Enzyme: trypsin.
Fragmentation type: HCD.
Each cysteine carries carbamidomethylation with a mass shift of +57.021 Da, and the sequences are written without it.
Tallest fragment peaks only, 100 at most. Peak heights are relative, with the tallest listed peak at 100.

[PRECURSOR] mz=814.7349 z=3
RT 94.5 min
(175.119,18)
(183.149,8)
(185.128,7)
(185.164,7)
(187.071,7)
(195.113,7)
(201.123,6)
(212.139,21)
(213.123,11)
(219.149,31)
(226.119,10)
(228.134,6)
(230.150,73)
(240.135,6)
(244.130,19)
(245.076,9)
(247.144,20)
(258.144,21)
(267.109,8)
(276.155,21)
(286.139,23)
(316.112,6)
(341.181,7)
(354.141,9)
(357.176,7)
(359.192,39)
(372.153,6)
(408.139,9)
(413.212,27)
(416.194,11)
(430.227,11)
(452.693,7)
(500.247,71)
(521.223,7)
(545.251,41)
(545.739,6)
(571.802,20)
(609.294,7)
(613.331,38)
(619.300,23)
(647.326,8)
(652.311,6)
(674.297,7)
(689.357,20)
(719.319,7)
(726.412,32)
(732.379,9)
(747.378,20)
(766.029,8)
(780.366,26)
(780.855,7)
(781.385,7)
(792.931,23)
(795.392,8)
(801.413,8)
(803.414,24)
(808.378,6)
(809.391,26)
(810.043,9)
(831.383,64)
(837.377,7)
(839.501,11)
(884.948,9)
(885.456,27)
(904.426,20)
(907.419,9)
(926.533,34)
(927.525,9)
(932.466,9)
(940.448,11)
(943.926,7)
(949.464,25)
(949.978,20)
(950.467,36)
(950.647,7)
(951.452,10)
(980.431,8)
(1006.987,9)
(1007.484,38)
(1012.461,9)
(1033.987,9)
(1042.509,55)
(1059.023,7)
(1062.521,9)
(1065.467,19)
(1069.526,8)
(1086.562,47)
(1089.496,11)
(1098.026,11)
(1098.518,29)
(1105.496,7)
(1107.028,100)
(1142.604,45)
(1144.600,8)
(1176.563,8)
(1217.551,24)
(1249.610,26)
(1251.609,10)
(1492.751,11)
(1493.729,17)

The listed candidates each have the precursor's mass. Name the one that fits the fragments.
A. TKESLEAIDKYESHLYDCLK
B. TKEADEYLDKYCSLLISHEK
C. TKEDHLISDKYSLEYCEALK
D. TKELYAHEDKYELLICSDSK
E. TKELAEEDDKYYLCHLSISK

Option B, TKEADEYLDKYCSLLISHEK.

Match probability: 99%
Interpreted peaks: 187.071 [AD internal]; 201.123 [SL internal]; 212.139 [b2-H2O]; 213.123 [b2-NH3]; 230.150 [b2]; 244.130 [DK internal]; 245.076 [DE internal]; 258.144 [y2-H2O]; 267.109 [HE internal]; 276.155 [y2]; 316.112 [EAD internal]; 341.181 [b3-H2O]; 354.141 [SHE internal]; 359.192 [b3]; 408.139 [DEY internal]; 413.212 [y3]; 430.227 [b4]; 500.247 [y4]; 521.223 [DEYL internal]; 545.251 [b5]; 613.331 [y5]; 674.297 [b6]; 689.357 [y11++]; 726.412 [y6]; 803.414 [y13++]; 837.377 [b7]; 839.501 [y7]; 884.948 [y14++]; 926.533 [y8]; 940.448 [y15-H2O++]; 949.464 [y15++]; 1006.987 [y16++]; 1033.987 [y17-NH3++]; 1042.509 [y17++]; 1065.467 [b9]; 1069.526 [y9-NH3]; 1086.562 [y9]; 1098.026 [y18-H2O++]; 1098.518 [y18-NH3++]; 1107.028 [y18++]; 1176.563 [b10-NH3]; 1249.610 [y10]; 1492.751 [y12]